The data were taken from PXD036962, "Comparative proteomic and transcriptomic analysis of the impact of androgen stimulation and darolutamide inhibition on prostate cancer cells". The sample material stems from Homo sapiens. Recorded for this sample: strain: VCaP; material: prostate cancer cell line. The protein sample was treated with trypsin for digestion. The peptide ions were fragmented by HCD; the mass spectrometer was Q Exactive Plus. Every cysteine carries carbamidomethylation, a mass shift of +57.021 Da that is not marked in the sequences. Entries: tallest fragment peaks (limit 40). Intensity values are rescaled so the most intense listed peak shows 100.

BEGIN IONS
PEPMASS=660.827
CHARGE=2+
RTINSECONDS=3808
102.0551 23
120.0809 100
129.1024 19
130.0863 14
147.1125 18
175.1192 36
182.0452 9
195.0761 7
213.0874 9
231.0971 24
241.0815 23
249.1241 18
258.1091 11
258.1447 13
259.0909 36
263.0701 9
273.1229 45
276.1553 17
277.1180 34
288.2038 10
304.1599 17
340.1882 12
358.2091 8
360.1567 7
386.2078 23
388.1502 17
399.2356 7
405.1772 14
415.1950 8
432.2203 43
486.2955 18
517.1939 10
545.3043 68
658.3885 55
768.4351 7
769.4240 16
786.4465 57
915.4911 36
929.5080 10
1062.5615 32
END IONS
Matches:
#1 EEFEQILQER | secure, 99%
Mods: none; Share of listed intensity explained: 73%; Cleavages seen: 8 of 9; Protein's organism: Homo sapiens; Neutral mass: 1319.639 Da
Peak labels: 102.0551 = a1 | 120.0809 = F immonium | 175.1192 = y1 | 231.0971 = a2 | 241.0815 = b2-H2O | 249.1241 = int(EF-CO) | 258.1091 = int(EQ) | 259.0909 = b2 | 277.1180 = int(EF) | 304.1599 = y2 | 388.1502 = b3-H2O | 405.1772 = int(FEQ) | 415.1950 = y3-NH3 | 432.2203 = y3 | 517.1939 = b4-H2O | 545.3043 = y4 | 658.3885 = y5 | 768.4351 = y6-H2O | 769.4240 = y6-NH3 | 786.4465 = y6 | 915.4911 = y7 | 1062.5615 = y8